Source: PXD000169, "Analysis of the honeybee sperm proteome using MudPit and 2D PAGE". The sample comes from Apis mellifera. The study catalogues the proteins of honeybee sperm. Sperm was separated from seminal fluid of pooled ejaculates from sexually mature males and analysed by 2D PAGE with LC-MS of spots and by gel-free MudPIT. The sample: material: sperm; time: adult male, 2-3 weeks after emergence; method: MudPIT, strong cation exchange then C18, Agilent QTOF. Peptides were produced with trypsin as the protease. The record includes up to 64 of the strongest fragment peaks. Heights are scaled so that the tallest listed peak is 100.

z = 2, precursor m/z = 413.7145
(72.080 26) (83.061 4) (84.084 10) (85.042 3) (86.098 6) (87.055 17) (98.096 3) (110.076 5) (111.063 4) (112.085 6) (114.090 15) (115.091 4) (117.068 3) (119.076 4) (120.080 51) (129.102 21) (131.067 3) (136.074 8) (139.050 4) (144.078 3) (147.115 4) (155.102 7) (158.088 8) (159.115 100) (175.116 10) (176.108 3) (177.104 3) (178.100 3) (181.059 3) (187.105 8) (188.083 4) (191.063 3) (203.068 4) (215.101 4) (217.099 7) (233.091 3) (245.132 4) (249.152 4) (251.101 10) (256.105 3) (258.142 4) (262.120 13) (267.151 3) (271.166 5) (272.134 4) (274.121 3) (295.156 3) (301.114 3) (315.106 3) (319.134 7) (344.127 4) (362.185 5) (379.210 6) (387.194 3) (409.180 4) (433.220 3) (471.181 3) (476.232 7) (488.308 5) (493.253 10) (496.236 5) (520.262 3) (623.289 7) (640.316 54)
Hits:
* SVFNGFR | 99%
PTMs: none
Error: +1.3 ppm
Matched intensity: 60%
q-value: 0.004
Observed mass: 825.414 Da
Labelled peaks: 72.080 is Imm-V | 87.055 is Imm-N | 112.085 is Imm-R-NH3 | 120.080 is Imm-F | 158.088 is y1-NH3 | 159.115 is a2 | 175.116 is y1 | 187.105 is b2 | 262.120 is int. FN | 319.134 is int. FNG | 362.185 is y3-NH3 | 379.210 is y3 | 476.232 is y4-NH3 | 493.253 is y4 | 623.289 is y5-NH3 | 640.316 is y5